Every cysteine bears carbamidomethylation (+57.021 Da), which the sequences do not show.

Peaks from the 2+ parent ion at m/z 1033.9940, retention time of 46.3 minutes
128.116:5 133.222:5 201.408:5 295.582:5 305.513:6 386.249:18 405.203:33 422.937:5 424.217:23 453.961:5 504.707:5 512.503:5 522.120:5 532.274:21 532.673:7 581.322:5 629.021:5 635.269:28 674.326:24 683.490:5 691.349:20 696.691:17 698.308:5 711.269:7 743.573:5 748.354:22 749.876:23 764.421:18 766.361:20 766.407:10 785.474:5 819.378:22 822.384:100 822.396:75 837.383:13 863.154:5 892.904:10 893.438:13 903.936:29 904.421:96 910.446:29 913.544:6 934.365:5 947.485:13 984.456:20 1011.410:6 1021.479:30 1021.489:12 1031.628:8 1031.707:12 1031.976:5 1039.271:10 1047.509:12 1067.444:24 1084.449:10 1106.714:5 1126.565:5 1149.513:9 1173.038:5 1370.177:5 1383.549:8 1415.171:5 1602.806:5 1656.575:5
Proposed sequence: IFYPEIEEVQALDDTER (90%)
Molecular formula: C92H139N21O33
Monoisotopic mass: 2065.9844 Da
Mass error: -5.3 ppm
Bond coverage: 7 of 16
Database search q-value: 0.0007
From protein: Deoxyuridine 5'-triphosphate nucleotidohydrolase, mitochondrial (DUT, P33316)
Protein positions: 225-241
Taxon: Homo sapiens
Precursor neutral mass: 2065.973 Da
Marked peaks: y3 (405.20); b3 (424.22); y5 (635.27); y6 (748.35); y7 (819.38); y14^2+ (822.40); y15^2+ (903.94); b8 (1021.49)

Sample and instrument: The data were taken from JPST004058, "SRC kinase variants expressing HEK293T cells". The sample analysed here came from Homo sapiens. Experimental condition: strain: HEK293T; material: cell lysate; extract: TiO2 phosphopeptide enrichment. Digestion enzyme: trypsin.